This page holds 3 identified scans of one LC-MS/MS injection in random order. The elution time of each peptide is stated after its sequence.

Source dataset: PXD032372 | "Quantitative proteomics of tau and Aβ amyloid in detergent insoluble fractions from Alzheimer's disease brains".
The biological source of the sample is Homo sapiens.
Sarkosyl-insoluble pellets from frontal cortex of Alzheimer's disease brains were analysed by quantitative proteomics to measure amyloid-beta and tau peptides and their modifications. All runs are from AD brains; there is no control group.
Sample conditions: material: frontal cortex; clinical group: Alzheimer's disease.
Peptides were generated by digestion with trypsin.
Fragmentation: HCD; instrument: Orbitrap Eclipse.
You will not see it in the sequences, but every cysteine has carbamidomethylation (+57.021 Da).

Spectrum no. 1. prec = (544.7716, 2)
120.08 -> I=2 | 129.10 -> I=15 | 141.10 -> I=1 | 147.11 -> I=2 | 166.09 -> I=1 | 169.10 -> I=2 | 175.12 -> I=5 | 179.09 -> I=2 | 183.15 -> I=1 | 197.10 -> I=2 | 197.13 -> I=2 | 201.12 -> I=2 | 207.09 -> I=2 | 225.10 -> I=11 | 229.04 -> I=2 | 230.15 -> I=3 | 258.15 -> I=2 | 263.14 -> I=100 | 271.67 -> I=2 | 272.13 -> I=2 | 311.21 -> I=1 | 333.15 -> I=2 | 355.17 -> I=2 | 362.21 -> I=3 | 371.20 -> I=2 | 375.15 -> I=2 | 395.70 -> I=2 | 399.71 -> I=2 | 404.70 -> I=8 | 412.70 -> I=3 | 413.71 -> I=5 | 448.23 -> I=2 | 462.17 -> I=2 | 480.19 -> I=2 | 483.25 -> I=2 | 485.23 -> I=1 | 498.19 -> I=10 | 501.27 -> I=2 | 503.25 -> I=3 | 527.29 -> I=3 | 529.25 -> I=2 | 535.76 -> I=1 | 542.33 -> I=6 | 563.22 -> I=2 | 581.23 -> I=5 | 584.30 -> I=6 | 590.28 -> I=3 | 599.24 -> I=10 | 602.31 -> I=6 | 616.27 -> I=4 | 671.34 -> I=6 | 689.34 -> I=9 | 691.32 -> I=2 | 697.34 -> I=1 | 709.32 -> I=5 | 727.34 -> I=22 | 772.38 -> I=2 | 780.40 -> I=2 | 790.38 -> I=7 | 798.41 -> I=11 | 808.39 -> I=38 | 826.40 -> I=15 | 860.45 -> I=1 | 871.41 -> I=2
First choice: HSTGDTKVPF (99%)
Explained peaks:
120.08 -> I=2 immonium F | 129.10 -> I=15 ? | 141.10 -> I=1 ? | 147.11 -> I=2 ? | 166.09 -> I=1 y(1) | 169.10 -> I=2 ? | 175.12 -> I=5 ? | 179.09 -> I=2 ? | 183.15 -> I=1 ? | 197.10 -> I=2 a(2) | 197.13 -> I=2 internal-VP | 201.12 -> I=2 ? | 207.09 -> I=2 b(2)-H2O | 225.10 -> I=11 b(2) | 229.04 -> I=2 ? | 230.15 -> I=3 internal-TK | 258.15 -> I=2 ? | 263.14 -> I=100 y(2) | 271.67 -> I=2 ? | 272.13 -> I=2 ? | 311.21 -> I=1 ? | 333.15 -> I=2 ? | 355.17 -> I=2 b(7)-H2O^2 | 362.21 -> I=3 y(3) | 371.20 -> I=2 ? | 375.15 -> I=2 internal-TGDT | 395.70 -> I=2 ? | 399.71 -> I=2 ? | 404.70 -> I=8 b(8)-H2O^2 | 412.70 -> I=3 ? | 413.71 -> I=5 b(8)^2 | 448.23 -> I=2 ? | 462.17 -> I=2 ? | 480.19 -> I=2 b(5)-H2O | 483.25 -> I=2 ? | 485.23 -> I=1 ? | 498.19 -> I=10 b(5) | 501.27 -> I=2 ? | 503.25 -> I=3 ? | 527.29 -> I=3 ? | 529.25 -> I=2 ? | 535.76 -> I=1 ? | 542.33 -> I=6 ? | 563.22 -> I=2 ? | 581.23 -> I=5 b(6)-H2O | 584.30 -> I=6 ? | 590.28 -> I=3 ? | 599.24 -> I=10 b(6) | 602.31 -> I=6 ? | 616.27 -> I=4 ? | 671.34 -> I=6 ? | 689.34 -> I=9 y(6)-NH3 | 691.32 -> I=2 ? | 697.34 -> I=1 ? | 709.32 -> I=5 b(7)-H2O | 727.34 -> I=22 b(7) | 772.38 -> I=2 ? | 780.40 -> I=2 ? | 790.38 -> I=7 ? | 798.41 -> I=11 a(8) | 808.39 -> I=38 b(8)-H2O | 826.40 -> I=15 b(8) | 860.45 -> I=1 ? | 871.41 -> I=2 ?
tR = 33.3 min

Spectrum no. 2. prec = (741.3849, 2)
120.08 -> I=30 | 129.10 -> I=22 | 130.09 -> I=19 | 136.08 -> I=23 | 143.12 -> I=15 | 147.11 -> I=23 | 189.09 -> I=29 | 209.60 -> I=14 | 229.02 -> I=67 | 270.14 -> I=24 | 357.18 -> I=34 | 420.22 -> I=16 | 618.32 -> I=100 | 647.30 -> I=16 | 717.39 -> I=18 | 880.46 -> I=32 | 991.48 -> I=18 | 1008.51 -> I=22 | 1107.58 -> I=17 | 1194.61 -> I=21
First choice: STVSVQYVPTWSK (99%)
Explained peaks:
120.08 -> I=30 ? | 129.10 -> I=22 y(1)-H2O | 130.09 -> I=19 y(1)-NH3 | 136.08 -> I=23 immonium Y | 143.12 -> I=15 ? | 147.11 -> I=23 y(1) | 189.09 -> I=29 b(2) | 209.60 -> I=14 ? | 229.02 -> I=67 ? | 270.14 -> I=24 b(3)-H2O | 357.18 -> I=34 b(4)-H2O | 420.22 -> I=16 y(3) | 618.32 -> I=100 y(5) | 647.30 -> I=16 ? | 717.39 -> I=18 y(6) | 880.46 -> I=32 y(7) | 991.48 -> I=18 y(8)-NH3 | 1008.51 -> I=22 y(8) | 1107.58 -> I=17 y(9) | 1194.61 -> I=21 y(10)
tR = 70.3 min

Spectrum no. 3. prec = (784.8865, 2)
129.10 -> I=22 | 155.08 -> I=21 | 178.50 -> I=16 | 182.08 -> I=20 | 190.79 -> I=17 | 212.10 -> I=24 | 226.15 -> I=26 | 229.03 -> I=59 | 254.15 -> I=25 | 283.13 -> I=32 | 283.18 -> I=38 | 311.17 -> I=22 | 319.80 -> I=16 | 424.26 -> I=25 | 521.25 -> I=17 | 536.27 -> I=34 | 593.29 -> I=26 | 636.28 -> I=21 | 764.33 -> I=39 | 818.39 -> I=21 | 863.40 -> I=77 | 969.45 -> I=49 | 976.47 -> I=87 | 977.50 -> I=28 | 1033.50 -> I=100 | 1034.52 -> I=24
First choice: GAPHASDQVLGPGVTY (99%)
Explained peaks:
129.10 -> I=22 ? | 155.08 -> I=21 internal-GP | 178.50 -> I=16 ? | 182.08 -> I=20 y(1) | 190.79 -> I=17 ? | 212.10 -> I=24 internal-GPG | 226.15 -> I=26 ? | 229.03 -> I=59 ? | 254.15 -> I=25 internal-PGV | 283.13 -> I=32 y(2) | 283.18 -> I=38 ? | 311.17 -> I=22 internal-GPGV | 319.80 -> I=16 ? | 424.26 -> I=25 ? | 521.25 -> I=17 b(6) | 536.27 -> I=34 y(5) | 593.29 -> I=26 y(6) | 636.28 -> I=21 b(7) | 764.33 -> I=39 b(8) | 818.39 -> I=21 ? | 863.40 -> I=77 b(9) | 969.45 -> I=49 ? | 976.47 -> I=87 b(10) | 977.50 -> I=28 ? | 1033.50 -> I=100 b(11) | 1034.52 -> I=24 ?
tR = 61.8 min